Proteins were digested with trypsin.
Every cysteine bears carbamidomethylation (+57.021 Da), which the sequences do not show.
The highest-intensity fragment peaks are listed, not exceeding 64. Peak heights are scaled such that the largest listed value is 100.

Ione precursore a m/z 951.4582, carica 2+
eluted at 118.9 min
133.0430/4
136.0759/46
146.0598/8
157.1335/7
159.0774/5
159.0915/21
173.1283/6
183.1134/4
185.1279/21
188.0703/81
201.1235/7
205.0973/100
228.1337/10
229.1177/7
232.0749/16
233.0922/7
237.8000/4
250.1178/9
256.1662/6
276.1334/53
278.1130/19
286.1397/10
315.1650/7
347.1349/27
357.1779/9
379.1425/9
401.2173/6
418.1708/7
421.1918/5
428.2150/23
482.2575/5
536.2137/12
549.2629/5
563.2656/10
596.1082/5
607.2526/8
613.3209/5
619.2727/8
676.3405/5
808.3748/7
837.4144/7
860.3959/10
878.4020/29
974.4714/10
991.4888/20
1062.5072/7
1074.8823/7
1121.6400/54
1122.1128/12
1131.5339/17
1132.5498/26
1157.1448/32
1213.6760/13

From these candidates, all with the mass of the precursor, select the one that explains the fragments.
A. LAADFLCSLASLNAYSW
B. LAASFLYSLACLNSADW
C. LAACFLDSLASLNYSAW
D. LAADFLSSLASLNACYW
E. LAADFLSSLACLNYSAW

Best fit: C
Series b and y, matched ions: 5 for A, 3 for B, 8 for C, 3 for D and 4 for E.

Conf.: 0.99
Fragment annotation:
C(cam) immonium: 133.0430
Y immonium: 136.0759
a2: 157.1335
internal AS: 159.0774
W immonium: 159.0915
internal SL-CO: 173.1283
internal SL-H2O: 183.1134
b2: 185.1279
internal SL: 201.1235
y1: 205.0973
internal LN: 228.1337
internal LD: 229.1177
internal AC: 232.0749
internal NY-CO: 250.1178
b3: 256.1662
y2: 276.1334
internal NY: 278.1130
internal SLN: 315.1650
internal ACF: 379.1425
internal CFL: 421.1918
internal CFLD: 536.2137
b5: 563.2656
b6: 676.3405
b8-H2O: 860.3959
b8: 878.4020
b9: 991.4888
b11-H2O: 1131.5339